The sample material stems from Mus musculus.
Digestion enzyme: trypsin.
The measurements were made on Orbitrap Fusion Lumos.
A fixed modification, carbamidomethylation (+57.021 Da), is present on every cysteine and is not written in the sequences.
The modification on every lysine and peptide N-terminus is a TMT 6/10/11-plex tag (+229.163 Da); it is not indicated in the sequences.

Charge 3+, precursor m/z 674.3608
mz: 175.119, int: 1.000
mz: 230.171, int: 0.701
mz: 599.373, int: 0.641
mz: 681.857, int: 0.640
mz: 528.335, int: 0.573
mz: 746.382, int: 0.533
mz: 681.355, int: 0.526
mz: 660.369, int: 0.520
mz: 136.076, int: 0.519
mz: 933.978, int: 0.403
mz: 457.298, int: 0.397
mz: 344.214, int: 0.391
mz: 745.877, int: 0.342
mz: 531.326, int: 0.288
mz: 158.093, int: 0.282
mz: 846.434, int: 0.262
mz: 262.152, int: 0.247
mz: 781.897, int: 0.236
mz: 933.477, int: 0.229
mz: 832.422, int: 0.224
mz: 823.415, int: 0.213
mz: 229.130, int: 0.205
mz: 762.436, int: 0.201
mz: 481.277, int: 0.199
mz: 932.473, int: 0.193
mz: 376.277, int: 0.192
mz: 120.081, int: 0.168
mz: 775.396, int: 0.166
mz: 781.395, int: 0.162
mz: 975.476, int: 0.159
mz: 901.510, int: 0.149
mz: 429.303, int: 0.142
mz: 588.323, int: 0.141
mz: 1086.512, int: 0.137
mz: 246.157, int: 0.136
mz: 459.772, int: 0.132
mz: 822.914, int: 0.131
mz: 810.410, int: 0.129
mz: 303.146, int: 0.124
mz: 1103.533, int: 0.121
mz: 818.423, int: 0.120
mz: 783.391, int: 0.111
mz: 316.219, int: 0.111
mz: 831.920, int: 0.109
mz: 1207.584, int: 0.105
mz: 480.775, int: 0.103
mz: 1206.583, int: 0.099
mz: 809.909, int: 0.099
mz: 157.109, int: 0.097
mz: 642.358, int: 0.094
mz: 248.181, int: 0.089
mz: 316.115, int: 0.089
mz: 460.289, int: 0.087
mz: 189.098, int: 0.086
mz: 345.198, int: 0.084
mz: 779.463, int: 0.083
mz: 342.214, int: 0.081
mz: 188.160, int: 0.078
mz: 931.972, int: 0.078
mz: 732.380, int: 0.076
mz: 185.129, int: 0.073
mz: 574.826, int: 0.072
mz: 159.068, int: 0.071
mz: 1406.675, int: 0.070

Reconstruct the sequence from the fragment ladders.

Precursor m/z = 674.3608, charge = 3+, neutral mass = 2020.061 Da.

y ions: C-terminus first, starting mass water plus a proton (19.018):
y1 175.119: +156.101 = R
y2 246.157: +71.038 = A
y4 460.289: +214.132 = perhaps L/I + T (order unknown)
y5 531.326: +71.037 = A
y6 660.369: +129.043 = E
y7 775.396: +115.027 = D
y8 846.434: +71.038 = A
y9 975.476: +129.042 = E
y10 1103.533: +128.057 = Q
Step from the last y ion to MH+: 917.53 = residues left unassigned

For the b series, read from the N-terminus and start from a proton (1.007):
b1 344.214: +343.207 = N with the terminal +229.16
b2 457.298: +113.084 = L/I
b3 528.335: +71.037 = A
b4 599.373: +71.038 = A
b5 762.436: +163.063 = Y

b 762.436 plus y 1103.533 differs from the neutral mass plus two protons by 156.11 = R

These steps get as far as NLAAYRQEADEA(214.132 Da)AR, leaving the gaps open. L stands for leucine or isoleucine, which have the same mass.

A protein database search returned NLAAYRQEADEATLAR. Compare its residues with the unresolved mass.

214.132 = TL (calculated 214.132)
Calculated mass 2020.054 Da; observed 2020.061 Da.

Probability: 99%
Annotated peaks: 175.12 (y(1)); 246.16 (y(2)); 460.29 (y(4)); 531.33 (y(5)); 660.37 (y(6)); 775.40 (y(7)); 846.43 (y(8)); 975.48 (y(9)); 1103.53 (y(10)); 344.21 (b(1)); 457.30 (b(2)); 528.34 (b(3)); 599.37 (b(4)); 762.44 (b(5)); 459.77 (b(6)^2); 588.32 (b(8)^2); 681.36 (b(10)^2); 745.88 (b(11)^2); 781.40 (b(12)^2); 831.92 (b(13)^2); 157.11 (y(1)-18); 158.09 (y(1)-17); 229.13 (y(2)-17); 342.21 (y(3)-17); 642.36 (y(6)-18); 1086.51 (y(10)-17); 901.51 (b(6)-17); 822.91 (b(13)-18^2); 316.22 (a(1)); 429.30 (a(2)); 185.13 (int LA); 316.12 (int EAD); 136.08 (imm. Y); 230.17 (intact tag); 681.86 (b(10)^2 iso1); 746.38 (b(11)^2 iso1); 781.90 (b(12)^2 iso1); 823.42 (b(13)-18^2 iso1)